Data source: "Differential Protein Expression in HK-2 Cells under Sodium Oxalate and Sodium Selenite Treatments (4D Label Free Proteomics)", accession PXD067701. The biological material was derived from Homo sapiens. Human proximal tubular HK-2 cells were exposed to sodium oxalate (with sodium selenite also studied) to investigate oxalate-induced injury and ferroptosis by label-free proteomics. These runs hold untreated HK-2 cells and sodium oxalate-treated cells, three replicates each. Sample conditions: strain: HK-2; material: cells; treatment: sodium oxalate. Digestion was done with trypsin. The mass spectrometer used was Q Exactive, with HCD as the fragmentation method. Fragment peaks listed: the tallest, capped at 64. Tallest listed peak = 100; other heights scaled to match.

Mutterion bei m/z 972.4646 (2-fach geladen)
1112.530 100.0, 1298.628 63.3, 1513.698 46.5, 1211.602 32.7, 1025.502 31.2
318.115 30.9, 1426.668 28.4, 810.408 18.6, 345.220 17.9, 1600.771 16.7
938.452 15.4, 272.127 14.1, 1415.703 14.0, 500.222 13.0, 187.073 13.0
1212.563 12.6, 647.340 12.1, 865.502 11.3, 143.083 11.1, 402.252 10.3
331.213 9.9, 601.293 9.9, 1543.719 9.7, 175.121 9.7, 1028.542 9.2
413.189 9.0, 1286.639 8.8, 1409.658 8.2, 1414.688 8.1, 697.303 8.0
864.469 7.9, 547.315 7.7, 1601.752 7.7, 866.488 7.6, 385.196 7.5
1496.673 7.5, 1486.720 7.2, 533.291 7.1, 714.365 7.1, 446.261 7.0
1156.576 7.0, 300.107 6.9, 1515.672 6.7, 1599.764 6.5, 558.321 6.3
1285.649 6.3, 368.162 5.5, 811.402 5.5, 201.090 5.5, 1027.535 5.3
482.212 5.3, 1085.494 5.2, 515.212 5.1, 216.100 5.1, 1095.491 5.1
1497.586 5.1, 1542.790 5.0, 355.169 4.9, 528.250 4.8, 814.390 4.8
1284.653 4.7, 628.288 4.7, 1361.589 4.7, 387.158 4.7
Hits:
1) EGMLSQSVSSQYNMAGVR, almost certain
Modified residues: none
Chemical formula: C79H130N24O29S2
Bonds covered: 15 of 17
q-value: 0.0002
From protein: Methylosome subunit pICln (CLNS1A, P54105)
Precursor neutral mass: 1942.915 Da
Specificity: one end was not made by the enzyme
Residues whose order the peaks leave open: E1-G2, G16-V17
Marked peaks: 1112.530 y10, 1298.628 y12, 1513.698 y14, 1211.602 y11, 1025.502 y9, 318.115 b3, 1426.668 y13, 810.408 y7, 938.452 y8, 500.222 b5-18, 187.073 b2, 647.340 y6, 402.252 y4, 331.213 y3, 175.121 y1, 413.189 b4-18, 1409.658 y13-17, 1496.673 y14-17, 533.291 y5, 300.107 b3-18, 216.100 internal-SQ, 1095.491 y10-17, 814.390 b8-18, 628.288 b6-18